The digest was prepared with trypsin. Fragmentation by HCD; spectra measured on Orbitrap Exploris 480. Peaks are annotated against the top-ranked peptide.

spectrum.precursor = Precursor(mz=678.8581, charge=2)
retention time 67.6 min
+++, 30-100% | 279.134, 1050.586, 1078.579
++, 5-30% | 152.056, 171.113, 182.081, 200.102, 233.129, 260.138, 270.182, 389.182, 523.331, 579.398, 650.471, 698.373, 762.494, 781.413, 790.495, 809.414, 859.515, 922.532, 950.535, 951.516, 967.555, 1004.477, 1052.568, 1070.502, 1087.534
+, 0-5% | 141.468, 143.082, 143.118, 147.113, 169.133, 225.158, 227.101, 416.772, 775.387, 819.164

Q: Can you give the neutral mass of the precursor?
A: By the relation M = (m/z − 1.00728) × 2, M is 1355.702 Da.

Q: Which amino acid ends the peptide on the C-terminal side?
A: Y = tyrosine.

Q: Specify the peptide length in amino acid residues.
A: The peptide has 12 residues.

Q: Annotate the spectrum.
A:
mz,ion
143.118,a2
171.113,b2
182.081,y1
270.182,b3
279.134,y2
389.182,y3-H2O
523.331,b5
762.494,a8
790.495,b8
922.532,a9
950.535,b9
1050.586,a10
1070.502,y9-NH3
1078.579,b10
1087.534,y9

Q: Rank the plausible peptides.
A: LGVPRPVAC[+57.0215]QPY
Confidence: 0.99
Next best: nothing close

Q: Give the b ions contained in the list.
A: b2, b3, b5, b8, b9 and b10.

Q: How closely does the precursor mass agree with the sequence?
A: Theoretical m/z 678.8583; mass error -0.3 ppm.

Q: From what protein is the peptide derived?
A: Aldo/keto oxidoreductase, NADP-binding (mocA, Q1LAP0), residues 171 to 182.

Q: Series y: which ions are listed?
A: y1, y2 and y9.